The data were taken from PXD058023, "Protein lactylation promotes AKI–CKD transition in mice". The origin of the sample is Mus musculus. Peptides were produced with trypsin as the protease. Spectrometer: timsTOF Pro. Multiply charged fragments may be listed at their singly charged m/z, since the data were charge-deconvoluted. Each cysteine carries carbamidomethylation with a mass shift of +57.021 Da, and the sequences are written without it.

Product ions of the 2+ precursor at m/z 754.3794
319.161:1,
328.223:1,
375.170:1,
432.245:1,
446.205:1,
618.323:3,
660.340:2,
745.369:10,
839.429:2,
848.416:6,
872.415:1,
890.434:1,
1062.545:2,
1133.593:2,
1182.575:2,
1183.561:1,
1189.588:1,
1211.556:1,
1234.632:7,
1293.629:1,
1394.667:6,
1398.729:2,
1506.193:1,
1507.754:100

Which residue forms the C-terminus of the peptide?
Lysine, K.

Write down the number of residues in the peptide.
The peptide has 12 residues.

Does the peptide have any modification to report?
Yes - hydroxyisobutyrylation on K5.

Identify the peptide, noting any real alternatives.
ICTAK(hib)TEWLDGK (0.90)

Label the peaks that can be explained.
319.161 -> y3 | 375.170 -> b3 | 432.245 -> y4 | 446.205 -> b4 | 618.323 -> y5 | 660.340 -> b5 | 745.369 -> precursor-H2O++ | 848.416 -> y7 | 872.415 -> b7-H2O | 890.434 -> b7 | 1062.545 -> y8 | 1133.593 -> y9 | 1189.588 -> b9 | 1234.632 -> y10 | 1394.667 -> y11 | 1507.754 -> precursor